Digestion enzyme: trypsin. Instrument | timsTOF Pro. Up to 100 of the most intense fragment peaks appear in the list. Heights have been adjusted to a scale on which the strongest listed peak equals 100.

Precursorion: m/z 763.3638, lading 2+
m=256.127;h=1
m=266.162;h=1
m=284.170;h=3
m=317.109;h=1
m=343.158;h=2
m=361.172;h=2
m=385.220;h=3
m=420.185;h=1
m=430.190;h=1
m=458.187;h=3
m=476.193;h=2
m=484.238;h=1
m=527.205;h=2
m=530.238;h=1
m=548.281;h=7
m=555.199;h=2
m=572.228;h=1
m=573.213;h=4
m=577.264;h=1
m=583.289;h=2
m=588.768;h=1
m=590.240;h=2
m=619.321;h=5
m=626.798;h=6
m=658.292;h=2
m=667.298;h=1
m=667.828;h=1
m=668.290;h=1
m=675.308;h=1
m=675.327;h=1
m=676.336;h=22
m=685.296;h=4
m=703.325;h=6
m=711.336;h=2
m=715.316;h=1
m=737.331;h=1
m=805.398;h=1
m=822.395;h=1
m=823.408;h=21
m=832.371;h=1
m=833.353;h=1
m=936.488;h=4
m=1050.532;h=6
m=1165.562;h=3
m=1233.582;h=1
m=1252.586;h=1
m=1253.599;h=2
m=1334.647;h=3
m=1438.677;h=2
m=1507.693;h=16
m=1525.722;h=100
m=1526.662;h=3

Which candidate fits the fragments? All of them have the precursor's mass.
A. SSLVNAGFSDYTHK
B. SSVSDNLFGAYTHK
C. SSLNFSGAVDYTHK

B: SSVSDNLFGAYTHK. Match counts for b and y ions: 5 for A, 17 for B and 5 for C.

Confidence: 99%
Peak assignments: 284.170 [y2] | 385.220 [y3] | 548.281 [y4] | 619.321 [y5] | 676.336 [y6] | 823.408 [y7] | 936.488 [y8] | 1050.532 [y9] | 1165.562 [y10] | 583.289 [y10²⁺] | 1252.586 [y11] | 626.798 [y11²⁺] | 1438.677 [y13] | 361.172 [b4] | 476.193 [b5] | 590.240 [b6] | 703.325 [b7] | 266.162 [y2-H2O] | 805.398 [y7-H2O] | 1334.647 [y12-NH3] | 667.828 [y12-NH3²⁺] | 711.336 [y13-NH3²⁺] | 256.127 [b3-H2O] | 343.158 [b4-H2O] | 458.187 [b5-H2O] | 572.228 [b6-H2O] | 573.213 [b6-NH3] | 832.371 [b8-H2O] | 833.353 [b8-NH3] | 675.327 [a7] | 1525.722 [p] | 317.109 [internal-SDN] | 430.190 [internal-SDNL] | 1253.599 [y11+i]